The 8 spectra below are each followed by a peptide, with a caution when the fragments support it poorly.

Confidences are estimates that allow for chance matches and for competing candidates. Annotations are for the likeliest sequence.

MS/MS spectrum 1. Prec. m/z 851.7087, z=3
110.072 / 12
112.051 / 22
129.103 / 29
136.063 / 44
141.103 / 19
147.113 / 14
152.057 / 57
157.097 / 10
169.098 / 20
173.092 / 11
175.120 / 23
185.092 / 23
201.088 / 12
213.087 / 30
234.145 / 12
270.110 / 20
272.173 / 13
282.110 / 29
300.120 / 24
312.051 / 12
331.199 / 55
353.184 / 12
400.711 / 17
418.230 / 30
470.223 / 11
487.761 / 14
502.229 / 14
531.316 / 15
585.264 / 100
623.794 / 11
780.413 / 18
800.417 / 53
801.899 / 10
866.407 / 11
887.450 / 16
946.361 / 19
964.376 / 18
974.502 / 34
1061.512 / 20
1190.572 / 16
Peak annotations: 129.103 [y1-H2O] | 147.113 [y1] | 157.097 [y3-H2O^2+] | 185.092 [int PS] | 213.087 [int PD] | 234.145 [y2] | 270.110 [int PGD] | 282.110 [int SPD-H2O] | 300.120 [int SPD] | 331.199 [y3] | 400.711 [y8^2+] | 418.230 [y4] | 470.223 [int PGDLS] | 502.229 [b4] | 531.316 [y5] | 585.264 [b5-H3PO4] | 800.417 [y8] | 866.407 [b8-H3PO4] | 887.450 [y9] | 946.361 [b8-H2O] | 964.376 [b8] | 1061.512 [y11]
Candidate: SREET(+79.97)PPSPDSVESSSPGDLSPSK as its M+1 isotope [probable] / SREETPPS(+79.97)PDSVESSSPGDLSPSK as its M+1 isotope [outside chance]
Modified residues: phosphorylation on T5; Calculated monoisotopic mass: 2551.0963 Da; Share of listed intensity explained: 61%

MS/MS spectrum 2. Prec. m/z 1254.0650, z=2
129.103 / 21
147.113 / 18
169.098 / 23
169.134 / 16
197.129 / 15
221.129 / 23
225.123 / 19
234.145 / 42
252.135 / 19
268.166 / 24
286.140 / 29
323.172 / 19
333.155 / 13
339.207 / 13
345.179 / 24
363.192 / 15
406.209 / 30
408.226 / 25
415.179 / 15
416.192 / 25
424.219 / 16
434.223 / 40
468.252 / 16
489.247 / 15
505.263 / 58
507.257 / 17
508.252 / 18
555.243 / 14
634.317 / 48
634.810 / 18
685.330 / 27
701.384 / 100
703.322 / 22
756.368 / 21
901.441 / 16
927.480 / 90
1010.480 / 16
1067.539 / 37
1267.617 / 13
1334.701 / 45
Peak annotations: 129.103 [y1-H2O] | 147.113 [y1] | 169.098 [int PA] | 169.134 [int PV-CO] | 197.129 [int PV] | 221.129 [a2] | 234.145 [y2] | 268.166 [int PAV] | 333.155 [int FGGA] | 345.179 [y3-H2O] | 363.192 [y3] | 416.192 [b5-H2O] | 434.223 [y4] | 505.263 [y5] | 701.384 [y7] | 927.480 [y9] | 1067.539 [y11-H3PO4] | 1334.701 [y14-H3PO4]
Candidate: TFGGASSLATT(+79.97)PAVGT(+79.97)PEPVAAESK as its M+1 isotope [outside chance] / TFGGASS(+79.97)LATTPAVGT(+79.97)PEPVAAESK as its M+1 isotope [outside chance] / T(+79.97)FGGASSLATTPAVGT(+79.97)PEPVAAESK as its M+1 isotope [outside chance] / TFGGAS(+79.97)SLATTPAVGT(+79.97)PEPVAAESK as its M+1 isotope [outside chance]

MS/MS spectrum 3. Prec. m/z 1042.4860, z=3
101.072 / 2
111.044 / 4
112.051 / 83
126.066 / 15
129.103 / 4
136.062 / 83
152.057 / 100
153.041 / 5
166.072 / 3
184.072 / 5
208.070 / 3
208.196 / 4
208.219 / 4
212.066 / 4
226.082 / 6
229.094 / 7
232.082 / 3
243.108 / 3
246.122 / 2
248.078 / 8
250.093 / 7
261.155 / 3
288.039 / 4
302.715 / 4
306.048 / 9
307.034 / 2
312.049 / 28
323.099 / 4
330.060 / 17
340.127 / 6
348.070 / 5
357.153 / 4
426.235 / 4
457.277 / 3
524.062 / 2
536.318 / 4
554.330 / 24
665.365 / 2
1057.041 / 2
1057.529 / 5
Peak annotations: 101.072 [imm. Q] | 129.103 [y1-H2O] | 212.066 [b2-NH3] | 229.094 [b2] | 261.155 [y2] | 340.127 [b3-NH3] | 357.153 [b3] | 457.277 [y4] | 554.330 [y5] | 665.365 [y6-NH3] | 1057.041 [y20-H3PO4^2+]
Candidate: NNQNSQNLTTTSTSNSSRNPS(+79.97)KQPPVNK as its M+2 isotope [outside chance] / NNQNSQNLTTTSTSNSS(+79.97)RNPSKQPPVNK as its M+2 isotope [outside chance] / NNQNSQNLTTTSTSNS(+79.97)SRNPSKQPPVNK as its M+2 isotope [outside chance] / NNQNSQNLTTTSTS(+79.97)NSSRNPSKQPPVNK as its M+2 isotope [outside chance]

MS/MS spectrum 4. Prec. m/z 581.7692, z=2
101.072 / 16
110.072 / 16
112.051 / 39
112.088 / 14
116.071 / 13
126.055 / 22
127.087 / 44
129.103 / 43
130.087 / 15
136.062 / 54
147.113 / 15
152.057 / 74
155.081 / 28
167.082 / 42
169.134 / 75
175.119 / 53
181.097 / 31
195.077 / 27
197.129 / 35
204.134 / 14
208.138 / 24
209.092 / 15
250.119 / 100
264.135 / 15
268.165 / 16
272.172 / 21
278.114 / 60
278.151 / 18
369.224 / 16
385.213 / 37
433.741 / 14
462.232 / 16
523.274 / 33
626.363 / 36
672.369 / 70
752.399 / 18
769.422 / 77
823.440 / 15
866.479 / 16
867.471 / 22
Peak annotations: 101.072 [a1] | 112.088 [imm. R-NH3] | 175.119 [y1] | 385.213 [y7^2+] | 433.741 [y8^2+] | 462.232 [y4] | 672.369 [y6] | 752.399 [y7-NH3] | 769.422 [y7] | 866.479 [y8]
Candidate: QS(+79.97)PPPITGER as its M+1 isotope [secure]
Modified residues: phosphorylation on S2; Calculated monoisotopic mass: 1160.5227 Da; Share of listed intensity explained: 25%

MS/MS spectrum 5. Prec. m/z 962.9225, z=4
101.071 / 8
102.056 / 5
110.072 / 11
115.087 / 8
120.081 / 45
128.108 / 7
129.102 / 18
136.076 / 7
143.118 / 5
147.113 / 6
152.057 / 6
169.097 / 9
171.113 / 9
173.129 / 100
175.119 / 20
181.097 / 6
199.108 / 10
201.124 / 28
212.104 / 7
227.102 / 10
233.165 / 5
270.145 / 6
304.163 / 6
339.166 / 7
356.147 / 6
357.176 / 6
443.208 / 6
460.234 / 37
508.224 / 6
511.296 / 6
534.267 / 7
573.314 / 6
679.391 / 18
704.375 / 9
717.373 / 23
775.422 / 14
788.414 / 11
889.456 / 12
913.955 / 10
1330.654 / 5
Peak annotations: 101.071 [imm. Q] | 102.056 [imm. E] | 110.072 [imm. H] | 120.081 [imm. F] | 143.118 [int LG-CO] | 171.113 [int LG] | 173.129 [a2] | 175.119 [y1] | 201.124 [b2] | 212.104 [int PN] | 270.145 [b3-H3PO4] | 357.176 [b4-H3PO4] | 443.208 [y4-NH3] | 460.234 [y4] | 573.314 [y5] | 717.373 [y7] | 788.414 [y8] | 889.456 [y9] | 1330.654 [y14]
Candidate: SIS(+79.97)SLGNAHQPNFDDEDAASVSGHNNGGVTAGSIPGMR as its M+2 isotope [outside chance] / SISSLGNAHQPNFDDEDAAS(+79.97)VSGHNNGGVTAGSIPGMR as its M+2 isotope [outside chance] / SISSLGNAHQPNFDDEDAASVS(+79.97)GHNNGGVTAGSIPGMR as its M+2 isotope [outside chance] / SISS(+79.97)LGN(+0.98)AHQPNFDDEDAASVSGHNNGGVTAGSIPGMR as its M+1 isotope [outside chance]

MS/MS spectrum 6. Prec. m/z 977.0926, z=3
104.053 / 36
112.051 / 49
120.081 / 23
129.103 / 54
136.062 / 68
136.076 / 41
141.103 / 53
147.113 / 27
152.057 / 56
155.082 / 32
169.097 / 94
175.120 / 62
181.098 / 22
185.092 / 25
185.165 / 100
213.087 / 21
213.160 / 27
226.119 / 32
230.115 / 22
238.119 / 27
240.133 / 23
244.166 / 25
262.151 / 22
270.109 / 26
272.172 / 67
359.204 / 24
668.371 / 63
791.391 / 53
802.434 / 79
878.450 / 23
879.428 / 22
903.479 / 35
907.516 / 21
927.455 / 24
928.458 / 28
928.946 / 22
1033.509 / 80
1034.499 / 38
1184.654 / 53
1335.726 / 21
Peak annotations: no ion series assigned
Candidate: no reliable match

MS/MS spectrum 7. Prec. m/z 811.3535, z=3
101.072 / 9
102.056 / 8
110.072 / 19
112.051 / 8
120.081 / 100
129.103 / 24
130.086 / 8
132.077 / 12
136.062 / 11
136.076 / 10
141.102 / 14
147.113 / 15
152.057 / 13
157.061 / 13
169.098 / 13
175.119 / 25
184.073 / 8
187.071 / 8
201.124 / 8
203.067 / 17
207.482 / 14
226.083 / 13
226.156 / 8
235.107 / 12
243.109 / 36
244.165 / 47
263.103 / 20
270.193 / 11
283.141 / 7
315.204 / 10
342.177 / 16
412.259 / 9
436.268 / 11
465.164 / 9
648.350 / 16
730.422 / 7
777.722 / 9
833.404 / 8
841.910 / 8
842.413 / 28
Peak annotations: 101.072 [imm. Q] | 110.072 [imm. H] | 120.081 [imm. F] | 129.103 [y1-H2O] | 130.086 [y1-NH3] | 147.113 [y1] | 203.067 [b2] | 226.156 [y2-H2O] | 244.165 [y2] | 315.204 [y3] | 465.164 [b4]
Candidate: SDFDFVPS(+79.97)HQATQSQGSFAAPK [outside chance]

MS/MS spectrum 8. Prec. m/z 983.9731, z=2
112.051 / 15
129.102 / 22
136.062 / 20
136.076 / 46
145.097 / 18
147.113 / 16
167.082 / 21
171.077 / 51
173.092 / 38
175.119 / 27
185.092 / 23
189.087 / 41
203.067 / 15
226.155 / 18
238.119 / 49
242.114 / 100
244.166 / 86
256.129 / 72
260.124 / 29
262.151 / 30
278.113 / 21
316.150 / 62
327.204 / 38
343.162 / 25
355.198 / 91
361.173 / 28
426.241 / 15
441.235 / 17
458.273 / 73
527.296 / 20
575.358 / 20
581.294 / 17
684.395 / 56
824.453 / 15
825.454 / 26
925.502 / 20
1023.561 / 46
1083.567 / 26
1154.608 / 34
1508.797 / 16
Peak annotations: 129.102 [y1-H2O] | 145.097 [int TA-CO] | 147.113 [y1] | 167.082 [int PS-H2O] | 171.077 [b2-H2O] | 173.092 [int TA] | 185.092 [int PS] | 189.087 [b2] | 226.155 [y2-H2O] | 238.119 [int PSA-H2O] | 242.114 [b3-H2O] | 244.166 [y2] | 256.129 [int PSA] | 260.124 [b3] | 343.162 [b4-H2O] | 355.198 [y3-H2O] | 361.173 [b4] | 441.235 [int PTLE] | 684.395 [y6] | 824.453 [y8-H3PO4] | 925.502 [y9-H3PO4] | 1083.567 [y11-H3PO4] | 1154.608 [y12-H3PO4] | 1508.797 [y16-H3PO4]
Candidate: STATPSAVASATAS(+79.97)PTLEPK [probable]
Modified residues: phosphorylation on S14; Calculated monoisotopic mass: 1965.9296 Da; Precursor error: +1.0 ppm; Share of listed intensity explained: 65%

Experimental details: Derived from Neurospora crassa. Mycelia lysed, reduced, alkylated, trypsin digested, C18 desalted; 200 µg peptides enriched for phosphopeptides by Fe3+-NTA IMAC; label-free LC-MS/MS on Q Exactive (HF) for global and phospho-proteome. The digest was prepared with trypsin.